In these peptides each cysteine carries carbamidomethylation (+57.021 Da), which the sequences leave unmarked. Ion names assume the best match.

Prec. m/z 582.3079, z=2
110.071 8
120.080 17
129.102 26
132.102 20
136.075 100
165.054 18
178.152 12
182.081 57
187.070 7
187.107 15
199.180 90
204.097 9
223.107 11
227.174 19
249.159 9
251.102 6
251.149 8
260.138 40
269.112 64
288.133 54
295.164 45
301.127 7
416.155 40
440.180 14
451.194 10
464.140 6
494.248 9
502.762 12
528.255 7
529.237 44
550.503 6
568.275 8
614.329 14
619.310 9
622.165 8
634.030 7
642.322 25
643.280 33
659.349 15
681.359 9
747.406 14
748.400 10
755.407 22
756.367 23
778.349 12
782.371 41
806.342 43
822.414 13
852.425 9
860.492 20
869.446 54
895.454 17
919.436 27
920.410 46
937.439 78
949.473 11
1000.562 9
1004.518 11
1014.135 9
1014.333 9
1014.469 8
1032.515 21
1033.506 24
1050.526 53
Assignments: y1 +L = 132.102; y2 +Y = 295.164; y5 +HLN = 659.349; y6 +Y = 822.414; y7 +D = 937.439; y8 +L = 1050.526; b2 +LL = 227.174; b5 +DYH = 642.322; b6 +L = 755.407; b7 +N = 869.446; b8 +Y = 1032.515; y7-18 = 919.436; y7-17 = 920.410; y8-17 = 1033.506; b7-17 = 852.425; a2 = 199.180; a5 = 614.329; a8 = 1004.518; int(HL) = 251.149; int(YH) = 301.127; int(DYH) = 416.155; int(YHLN) = 528.255; int(LDYH) = 529.237; imm(H) = 110.071; imm(Y) = 136.075
Candidate peptides:
1) LLDYHLNYL (prob. 99%)
Mods: none
Elemental formula: C56H82N12O15
Theoretical neutral mass: 1162.6023 Da
Precursor mass error: -0.9 ppm
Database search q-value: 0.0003
Precursor neutral mass: 1162.601 Da

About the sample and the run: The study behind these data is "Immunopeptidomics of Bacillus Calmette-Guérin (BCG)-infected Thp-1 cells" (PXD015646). Sample details: organism: Homo sapiens infected with Mycobacterium bovis BCG; strain: THP-1; material: macrophage-like cells (PMA-differentiated); treatment: infection with BCG-GFP; extract: HLA class I-bound peptides (W6/32 immunoprecipitation); fraction: pooled odd HPLC fractions. There was no protease digestion in this experiment. MS/MS acquired on Orbitrap Fusion Lumos.